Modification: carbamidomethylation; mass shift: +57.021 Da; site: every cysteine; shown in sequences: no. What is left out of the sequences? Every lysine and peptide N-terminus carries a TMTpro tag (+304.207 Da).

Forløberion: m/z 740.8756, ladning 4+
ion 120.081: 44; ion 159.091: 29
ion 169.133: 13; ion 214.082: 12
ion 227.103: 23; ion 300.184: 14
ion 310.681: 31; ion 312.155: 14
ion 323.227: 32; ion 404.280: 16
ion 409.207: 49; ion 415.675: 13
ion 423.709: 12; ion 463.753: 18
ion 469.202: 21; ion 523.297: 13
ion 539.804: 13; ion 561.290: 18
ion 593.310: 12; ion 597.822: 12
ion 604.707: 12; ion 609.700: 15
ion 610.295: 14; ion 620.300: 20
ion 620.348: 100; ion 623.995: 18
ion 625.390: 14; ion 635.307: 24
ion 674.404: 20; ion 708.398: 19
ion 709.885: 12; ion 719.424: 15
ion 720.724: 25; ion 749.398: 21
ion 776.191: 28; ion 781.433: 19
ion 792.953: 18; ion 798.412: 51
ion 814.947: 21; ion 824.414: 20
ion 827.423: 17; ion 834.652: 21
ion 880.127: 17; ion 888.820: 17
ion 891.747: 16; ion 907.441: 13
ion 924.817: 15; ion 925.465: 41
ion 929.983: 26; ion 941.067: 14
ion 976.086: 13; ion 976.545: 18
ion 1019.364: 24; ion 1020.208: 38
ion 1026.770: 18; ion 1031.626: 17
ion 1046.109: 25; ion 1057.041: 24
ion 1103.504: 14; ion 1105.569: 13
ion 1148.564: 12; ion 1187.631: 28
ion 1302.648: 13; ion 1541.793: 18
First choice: EQFDTLTPEPPVDPNQEVPPGPPR, probability 0.90
Elemental formula: C126[13C]7H203N31[15N]2O43; Calculated monoisotopic mass: 2959.4888 Da; Explained intensity: 36%; Bond coverage: 8 of 23; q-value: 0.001; From protein: La-related protein 1 (LARP1, Q6PKG0); Location: 718-741; Species: Homo sapiens; Neutral mass: 2959.473 Da; Order not shown by the fragments: E1-D4, L6-E9, P10-V12, P14-E17, P20-R24
Peak identities: y(5) = 523.297, y(6) = 620.348, y(6)(2+) = 310.681, y(7) = 719.424, y(11) = 1187.631, y(12) = 1302.648, y(15)(2+) = 798.412, b(4) = 824.414, b(5) = 925.465, b(5)-18 = 907.441, b(11)-18 = 1541.793, int. PVD = 312.155, int. PPVD = 409.207, int. PNQE = 469.202, int. PEPPVD = 635.307, Imm-F = 120.081

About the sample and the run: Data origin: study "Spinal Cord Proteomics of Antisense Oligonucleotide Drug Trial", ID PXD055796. The biological source of the sample is Homo sapiens. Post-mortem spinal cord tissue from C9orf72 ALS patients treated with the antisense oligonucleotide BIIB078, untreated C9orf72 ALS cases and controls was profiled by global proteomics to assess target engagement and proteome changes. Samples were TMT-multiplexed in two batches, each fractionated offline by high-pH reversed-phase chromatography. The digesting enzyme was trypsin. The mass spectrometer used was Orbitrap Astral, with HCD as the fragmentation method.